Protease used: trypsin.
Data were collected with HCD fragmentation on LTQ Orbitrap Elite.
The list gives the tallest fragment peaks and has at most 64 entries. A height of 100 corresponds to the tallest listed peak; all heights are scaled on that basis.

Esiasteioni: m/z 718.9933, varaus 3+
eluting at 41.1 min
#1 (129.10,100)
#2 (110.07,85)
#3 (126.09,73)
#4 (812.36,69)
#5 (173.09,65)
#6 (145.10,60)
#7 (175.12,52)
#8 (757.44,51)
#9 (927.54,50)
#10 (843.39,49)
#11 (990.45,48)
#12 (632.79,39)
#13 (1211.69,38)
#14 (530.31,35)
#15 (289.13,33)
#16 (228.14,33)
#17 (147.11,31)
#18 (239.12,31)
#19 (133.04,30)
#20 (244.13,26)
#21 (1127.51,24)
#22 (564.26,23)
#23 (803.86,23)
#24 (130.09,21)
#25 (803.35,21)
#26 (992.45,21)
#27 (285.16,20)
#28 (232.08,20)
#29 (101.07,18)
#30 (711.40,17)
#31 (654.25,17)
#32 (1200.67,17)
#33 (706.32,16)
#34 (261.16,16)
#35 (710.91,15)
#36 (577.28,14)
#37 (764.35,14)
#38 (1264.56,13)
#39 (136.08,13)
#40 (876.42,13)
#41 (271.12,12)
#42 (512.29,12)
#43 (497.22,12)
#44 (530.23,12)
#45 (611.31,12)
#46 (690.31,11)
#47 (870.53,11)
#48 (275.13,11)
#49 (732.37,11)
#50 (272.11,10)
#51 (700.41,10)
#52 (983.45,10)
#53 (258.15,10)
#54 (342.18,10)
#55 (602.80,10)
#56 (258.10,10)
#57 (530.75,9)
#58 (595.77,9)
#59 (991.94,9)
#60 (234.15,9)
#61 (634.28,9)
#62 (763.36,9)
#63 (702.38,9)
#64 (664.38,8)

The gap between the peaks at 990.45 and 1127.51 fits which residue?
The gap equals 137.06 and corresponds to histidine (H), which has a residue mass of 137.06.

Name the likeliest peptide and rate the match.
TAAC[+57.0215]KPFDHHFHEC[+57.0215]IER (high, 99%)

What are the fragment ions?
110.07 is imm H | 812.36 is y12²⁺ | 173.09 is b2 | 145.10 is a2 | 175.12 is y1 | 843.39 is y6 | 990.45 is y7 | 632.79 is y9²⁺ | 289.13 is internal C[+57.0215]K | 133.04 is imm C(cam) | 244.13 is b3 | 1127.51 is y8 | 564.26 is y8²⁺ | 803.86 is y12-NH3²⁺ | 803.35 is y12-H2O²⁺ | 992.45 is y15²⁺ 13C | 232.08 is internal AC[+57.0215] | 706.32 is y5 | 577.28 is y4 | 876.42 is y13²⁺ | 497.22 is internal PFDH | 690.31 is y10²⁺ | 275.13 is internal HH | 991.94 is y15²⁺ | 634.28 is internal PFDHH

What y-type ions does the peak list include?
y1, y4, y5, y6, y7, y8, y9, y10, y12, y13 and y15.

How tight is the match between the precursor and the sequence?
With a calculated m/z of 718.9914, the error comes to +2.6 ppm.